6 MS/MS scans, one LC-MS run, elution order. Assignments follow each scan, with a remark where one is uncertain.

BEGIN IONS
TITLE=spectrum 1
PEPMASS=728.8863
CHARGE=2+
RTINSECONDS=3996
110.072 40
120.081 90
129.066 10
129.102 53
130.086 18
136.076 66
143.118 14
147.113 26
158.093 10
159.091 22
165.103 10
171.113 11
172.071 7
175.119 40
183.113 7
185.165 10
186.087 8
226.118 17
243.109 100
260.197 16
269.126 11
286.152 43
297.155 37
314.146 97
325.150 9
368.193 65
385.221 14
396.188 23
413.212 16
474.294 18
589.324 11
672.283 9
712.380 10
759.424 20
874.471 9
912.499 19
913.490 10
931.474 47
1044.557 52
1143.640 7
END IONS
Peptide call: AGNAVIGN[Deamidated]GIDDVLK
ID confidence: near certain, 98%
Intensity explained: 56%
Bonds covered: 10 of 14
Peak labels: b2+ at 129.066, y1-H2O+ at 129.102, y1-NH3+ at 130.086, int. AV-CO at 143.118, y1+ at 147.113, int. NA-CO at 158.093, int. AV at 171.113, int. GN at 172.071, int. NA at 186.087, b3+ at 243.109, y2+ at 260.197, a4+ at 286.152, b4+ at 314.146, a5+ at 385.221, b5-NH3+ at 396.188, b5+ at 413.212, y4+ at 474.294, y5+ at 589.324, y7+ at 759.424, y9+ at 931.474, y10+ at 1044.557

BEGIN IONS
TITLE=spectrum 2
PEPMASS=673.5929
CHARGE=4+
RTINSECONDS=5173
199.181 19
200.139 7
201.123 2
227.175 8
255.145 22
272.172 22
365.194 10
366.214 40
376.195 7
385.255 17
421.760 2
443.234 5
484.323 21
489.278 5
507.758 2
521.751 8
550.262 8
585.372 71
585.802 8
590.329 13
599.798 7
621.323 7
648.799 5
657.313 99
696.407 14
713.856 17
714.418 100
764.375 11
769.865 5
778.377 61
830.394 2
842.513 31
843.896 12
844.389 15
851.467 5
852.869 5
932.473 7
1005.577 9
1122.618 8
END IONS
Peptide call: NLHVLGQIEGVDLEMYKETVLPR with a calcium ion in place of two protons (+37.947 Da) (unlocalised)
ID confidence: very likely, 90%
Peak labels: a2+ at 200.139, int. TV at 201.123, y2-NH3+ at 255.145, y2+ at 272.172, b3+ at 365.194, y3+ at 385.255, y7++ at 421.760, y4+ at 484.323, b9++ at 521.751, b10++ at 550.262, y5+ at 585.372, b11++ at 599.798, b12-NH3++ at 648.799, b12++ at 657.313, y6-H2O+ at 696.407, b13++ at 713.856, y6+ at 714.418, b14-NH3++ at 769.865, b14++ at 778.377, y7+ at 842.513, b15++ at 843.896, y8+ at 1005.577

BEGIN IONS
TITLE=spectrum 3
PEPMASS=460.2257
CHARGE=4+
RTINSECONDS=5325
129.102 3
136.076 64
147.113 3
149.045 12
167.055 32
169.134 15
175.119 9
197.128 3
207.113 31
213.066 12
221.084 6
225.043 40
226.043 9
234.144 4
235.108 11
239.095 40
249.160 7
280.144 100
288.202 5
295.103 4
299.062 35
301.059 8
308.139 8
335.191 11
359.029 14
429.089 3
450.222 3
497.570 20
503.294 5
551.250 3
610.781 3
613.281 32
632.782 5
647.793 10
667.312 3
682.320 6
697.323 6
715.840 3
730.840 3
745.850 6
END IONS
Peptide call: AYLPVVESFGFSSQLR, carrying a calcium ion in place of two protons (+37.947 Da) at an undetermined site
ID confidence: toss-up, 40%
Also possible: something unlisted [toss-up, 60%]
Peak labels: imm(Y) at 136.076, y1+ at 175.119, a2+ at 207.113, b2+ at 235.108, y2+ at 288.202, y4+ at 503.294, y11++ at 647.793, y12++ at 697.323, y13++ at 745.850

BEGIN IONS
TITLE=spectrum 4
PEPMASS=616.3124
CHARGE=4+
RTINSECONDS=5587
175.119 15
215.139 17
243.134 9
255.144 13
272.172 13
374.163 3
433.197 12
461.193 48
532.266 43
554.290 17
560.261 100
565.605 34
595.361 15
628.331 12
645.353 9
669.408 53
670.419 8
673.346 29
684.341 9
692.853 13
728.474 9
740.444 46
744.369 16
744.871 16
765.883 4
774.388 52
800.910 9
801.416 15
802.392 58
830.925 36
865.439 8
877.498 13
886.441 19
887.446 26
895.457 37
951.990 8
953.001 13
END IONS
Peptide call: RGC[Carbamidomethyl]SVIELYELVQHAGNILPR plus a calcium ion in place of two protons (+37.947 Da), site not determined
ID confidence: very likely, 90%
Peak labels: y1+ at 175.119, int. IE-CO at 215.139, int. IE at 243.134, y2-NH3+ at 255.144, y2+ at 272.172, b3+ at 374.163, a4+ at 433.197, b4+ at 461.193, a5+ at 532.266, y14+++ at 554.290, b5+ at 560.261, y5-NH3+ at 595.361, a6+ at 645.353, y6+ at 669.408, b6+ at 673.346, y12-NH3++ at 684.341, y12++ at 692.853, y7+ at 740.444, y13-NH3++ at 765.883, y13++ at 774.388, b7+ at 802.392, y14++ at 830.925, y8+ at 877.498, y15-H2O++ at 886.441, y15++ at 895.457, y16++ at 951.990

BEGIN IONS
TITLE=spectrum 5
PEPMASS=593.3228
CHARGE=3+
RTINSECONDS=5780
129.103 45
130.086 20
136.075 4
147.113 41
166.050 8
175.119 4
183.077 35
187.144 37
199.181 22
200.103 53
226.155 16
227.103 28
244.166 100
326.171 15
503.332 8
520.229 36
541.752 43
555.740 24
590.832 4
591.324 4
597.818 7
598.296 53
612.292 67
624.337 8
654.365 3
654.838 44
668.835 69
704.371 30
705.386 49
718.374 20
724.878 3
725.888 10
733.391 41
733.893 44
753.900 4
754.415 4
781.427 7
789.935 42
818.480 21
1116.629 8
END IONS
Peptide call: AQLGVEAFANALLVVPK, carrying a calcium ion in place of two protons (+37.947 Da) at an undetermined site
ID confidence: toss-up, 40%
Also possible: something unlisted [toss-up, 60%]
Peak labels: y1-H2O+ at 129.103, y1-NH3+ at 130.086, y1+ at 147.113, b2-NH3+ at 183.077, b2+ at 200.103, y2-H2O+ at 226.155, y2+ at 244.166, y14-NH3++ at 724.878, y14++ at 733.391, y14++ isotope at 733.893, y15-NH3++ at 781.427, y15++ at 789.935

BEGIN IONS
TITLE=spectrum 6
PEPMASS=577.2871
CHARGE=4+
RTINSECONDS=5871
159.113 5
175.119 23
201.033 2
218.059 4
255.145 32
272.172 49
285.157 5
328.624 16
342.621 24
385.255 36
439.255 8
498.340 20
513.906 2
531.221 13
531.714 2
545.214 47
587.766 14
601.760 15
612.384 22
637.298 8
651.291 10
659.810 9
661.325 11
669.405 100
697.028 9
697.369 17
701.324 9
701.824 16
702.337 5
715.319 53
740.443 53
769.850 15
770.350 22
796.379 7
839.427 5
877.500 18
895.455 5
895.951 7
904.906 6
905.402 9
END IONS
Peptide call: GC[Carbamidomethyl]SVIELYELVQHAGNILPR plus a calcium ion in place of two protons (+37.947 Da), site not determined
ID confidence: very likely, 90%
Peak labels: y1+ at 175.119, b2+ at 218.059, y2-NH3+ at 255.145, y2+ at 272.172, int. GNI at 285.157, y3+ at 385.255, y8++ at 439.255, y4+ at 498.340, y5+ at 612.384, y6+ at 669.405, y18+++ at 697.028, y18+++ isotope at 697.369, y7+ at 740.443, y8+ at 877.500, y15++ at 895.455, y15++ isotope at 895.951, b16++ at 904.906, b16++ isotope at 905.402

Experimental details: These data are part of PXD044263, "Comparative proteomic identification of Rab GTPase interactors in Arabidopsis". The sample material stems from Arabidopsis thaliana. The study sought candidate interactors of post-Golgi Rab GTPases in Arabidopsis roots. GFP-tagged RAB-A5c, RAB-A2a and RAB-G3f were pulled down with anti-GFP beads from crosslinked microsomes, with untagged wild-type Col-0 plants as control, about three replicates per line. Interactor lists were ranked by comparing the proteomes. Cleavage enzyme: trypsin. Measurements were performed with Q Exactive as the instrument.